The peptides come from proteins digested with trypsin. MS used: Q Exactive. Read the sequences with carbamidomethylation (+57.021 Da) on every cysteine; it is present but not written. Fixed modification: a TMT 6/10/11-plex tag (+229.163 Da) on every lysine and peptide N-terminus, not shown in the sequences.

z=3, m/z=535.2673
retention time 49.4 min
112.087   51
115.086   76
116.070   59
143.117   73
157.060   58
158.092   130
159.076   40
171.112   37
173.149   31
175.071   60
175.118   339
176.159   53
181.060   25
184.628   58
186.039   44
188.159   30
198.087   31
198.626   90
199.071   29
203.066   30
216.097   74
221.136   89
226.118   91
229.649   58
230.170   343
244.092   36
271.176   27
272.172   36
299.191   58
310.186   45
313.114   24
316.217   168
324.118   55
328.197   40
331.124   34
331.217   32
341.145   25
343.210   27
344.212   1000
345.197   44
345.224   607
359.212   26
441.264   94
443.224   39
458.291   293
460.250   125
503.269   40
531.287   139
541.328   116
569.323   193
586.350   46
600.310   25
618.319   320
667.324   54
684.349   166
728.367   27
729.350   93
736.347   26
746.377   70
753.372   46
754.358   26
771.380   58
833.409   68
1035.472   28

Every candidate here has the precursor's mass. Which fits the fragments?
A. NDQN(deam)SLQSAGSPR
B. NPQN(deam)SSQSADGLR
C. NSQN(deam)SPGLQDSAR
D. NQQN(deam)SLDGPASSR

Candidate B. b and y ions that find a matching peak: 3 for A, 13 for B, 3 for C and 2 for D.

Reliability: very high, 99%
Interpreted peaks:
| m/z | ion |
|---|---|
| 112.087 | imm(R-NH3) |
| 143.117 | internal GL-CO |
| 157.060 | internal SS-H2O |
| 158.092 | y(1)-NH3 |
| 159.076 | internal SA |
| 171.112 | internal GL |
| 175.071 | internal SS |
| 175.118 | y(1) |
| 198.087 | internal SQ-H2O |
| 203.066 | internal N(deam)S |
| 216.097 | internal SQ |
| 226.118 | internal PQ |
| 230.170 | whole tag |
| 244.092 | internal QN(deam) |
| 271.176 | y(2)-NH3 |
| 313.114 | internal QN(deam)S-H2O |
| 316.217 | a(1) |
| 328.197 | y(3)-NH3 |
| 331.124 | internal QN(deam)S |
| 341.145 | internal PQN(deam) |
| 344.212 | b(1) |
| 345.224 | y(3) |
| 441.264 | b(2) |
| 443.224 | y(4)-NH3 |
| 460.250 | y(4) |
| 531.287 | y(5) |
| 541.328 | a(3) |
| 569.323 | b(3) |
| 600.310 | y(6)-H2O |
| 618.319 | y(6) |
| 667.324 | b(4)-NH3 |
| 684.349 | b(4) |
| 728.367 | y(7)-H2O |
| 729.350 | y(7)-NH3 |
| 746.377 | y(7) |
| 753.372 | b(5)-H2O |
| 754.358 | b(5)-NH3 |
| 771.380 | b(5) |
| 833.409 | y(8) |
| 1035.472 | y(10) |